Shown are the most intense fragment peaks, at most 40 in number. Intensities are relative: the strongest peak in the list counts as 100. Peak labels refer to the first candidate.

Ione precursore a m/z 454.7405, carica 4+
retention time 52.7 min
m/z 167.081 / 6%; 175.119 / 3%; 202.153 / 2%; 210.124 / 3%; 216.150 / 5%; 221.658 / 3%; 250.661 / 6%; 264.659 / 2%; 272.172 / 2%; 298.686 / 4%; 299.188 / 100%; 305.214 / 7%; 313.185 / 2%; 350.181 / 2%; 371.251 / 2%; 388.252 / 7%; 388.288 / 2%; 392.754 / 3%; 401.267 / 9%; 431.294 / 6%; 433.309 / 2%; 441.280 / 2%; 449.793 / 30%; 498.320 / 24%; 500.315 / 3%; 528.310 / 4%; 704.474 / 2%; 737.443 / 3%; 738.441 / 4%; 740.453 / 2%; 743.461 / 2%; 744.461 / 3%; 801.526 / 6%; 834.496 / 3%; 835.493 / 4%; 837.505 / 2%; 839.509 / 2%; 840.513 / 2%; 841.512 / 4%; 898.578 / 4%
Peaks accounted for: 175.12 [y1]; 704.47 [y3]; 801.53 [y4]; 401.27 [y4^2]; 898.58 [y5]; 449.79 [y5^2]; 498.32 [y6^2]; 392.75 [y4-NH3^2]; 441.28 [y5-NH3^2]; 305.21 [whole tag]
Best match: [TMTpro]-T[Phospho]AS[Phospho]PPPPPK[TMTpro]R
Confidence: 0.99
PTMs: a TMTpro tag on the N-terminus, phosphorylation on T1, phosphorylation on S3 and a TMTpro tag on K9
Chemical formula: C63[13C]14H130N16[15N]4O25P2
Explained intensity: 32%
Bonds covered: 5 of 9
Protein: Serine/arginine repetitive matrix protein 1 (SRRM1, Q8IYB3)
Taxon: Homo sapiens
Residues whose order the peaks leave open: T1-P4, P8-K9

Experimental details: The sample comes from Homo sapiens. Sample details: material: cortical organoids. enzyme=trypsin. The fragmentation method was HCD, and the measurements were made on Orbitrap Fusion Lumos.